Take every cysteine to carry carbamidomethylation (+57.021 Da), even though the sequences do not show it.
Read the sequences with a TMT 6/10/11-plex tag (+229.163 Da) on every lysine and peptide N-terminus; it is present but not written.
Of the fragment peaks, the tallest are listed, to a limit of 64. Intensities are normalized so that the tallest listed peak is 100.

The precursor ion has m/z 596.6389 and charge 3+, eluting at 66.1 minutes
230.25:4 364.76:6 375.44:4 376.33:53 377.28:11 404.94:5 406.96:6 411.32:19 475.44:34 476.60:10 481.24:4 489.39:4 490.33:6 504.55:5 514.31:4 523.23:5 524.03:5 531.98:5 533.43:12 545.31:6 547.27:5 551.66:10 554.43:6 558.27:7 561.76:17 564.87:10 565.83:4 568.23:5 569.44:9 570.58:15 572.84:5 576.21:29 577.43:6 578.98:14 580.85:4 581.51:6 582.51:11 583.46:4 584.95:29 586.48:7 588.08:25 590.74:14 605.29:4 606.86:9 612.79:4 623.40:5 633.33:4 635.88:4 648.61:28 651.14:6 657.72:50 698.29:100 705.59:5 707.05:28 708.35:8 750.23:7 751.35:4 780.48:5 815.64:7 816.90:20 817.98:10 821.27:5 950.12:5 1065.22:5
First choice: NCM(+15.99)VAEDFTVK (99%)
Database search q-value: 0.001 | Source protein: Insulin-like growth factor 1 receptor (IGF1R, P08069) | Location: 1140-1150 | Species: Homo sapiens
Interpreted peaks:
230.25 4 unassigned
364.76 6 unassigned
375.44 4 unassigned
376.33 53 y1
377.28 11 y1 M+1
404.94 5 unassigned
406.96 6 unassigned
411.32 19 unassigned
475.44 34 y2
476.60 10 y2 M+1
481.24 4 unassigned
489.39 4 unassigned
490.33 6 unassigned
504.55 5 unassigned
514.31 4 unassigned
523.23 5 unassigned
524.03 5 unassigned
531.98 5 unassigned
533.43 12 b7 2+
545.31 6 unassigned
547.27 5 unassigned
551.66 10 unassigned
554.43 6 unassigned
558.27 7 unassigned
561.76 17 unassigned
564.87 10 unassigned
565.83 4 unassigned
568.23 5 unassigned
569.44 9 y8 2+
570.58 15 unassigned
572.84 5 unassigned
576.21 29 y3
577.43 6 unassigned
578.98 14 unassigned
580.85 4 unassigned
581.51 6 unassigned
582.51 11 unassigned
583.46 4 unassigned
584.95 29 unassigned
586.48 7 unassigned
588.08 25 unassigned
590.74 14 p-H2O 3+
605.29 4 unassigned
606.86 9 b8 2+
612.79 4 unassigned
623.40 5 a3
633.33 4 b3-H2O
635.88 4 unassigned
648.61 28 b9-H2O 2+
651.14 6 unassigned
657.72 50 b9 2+
698.29 100 b10-H2O 2+
705.59 5 y4-H2O
707.05 28 b10 2+
708.35 8 unassigned
750.23 7 unassigned
751.35 4 unassigned
780.48 5 unassigned
815.64 7 unassigned
816.90 20 unassigned
817.98 10 unassigned
821.27 5 unassigned
950.12 5 unassigned
1065.22 5 unassigned

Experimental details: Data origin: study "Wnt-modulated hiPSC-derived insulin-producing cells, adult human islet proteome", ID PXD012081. The sample material stems from Homo sapiens. Recorded for this sample: run type: fraction series; material: hiPSC-derived pancreatic endocrine cells and adult pancreatic islets (mixed in TMT pool); extract: basic pH reversed-phase peptide fraction. Digestion was done with trypsin. The spectra come from Orbitrap Fusion, and fragmentation was by CID. Fragment tolerance: 0.5 m/z.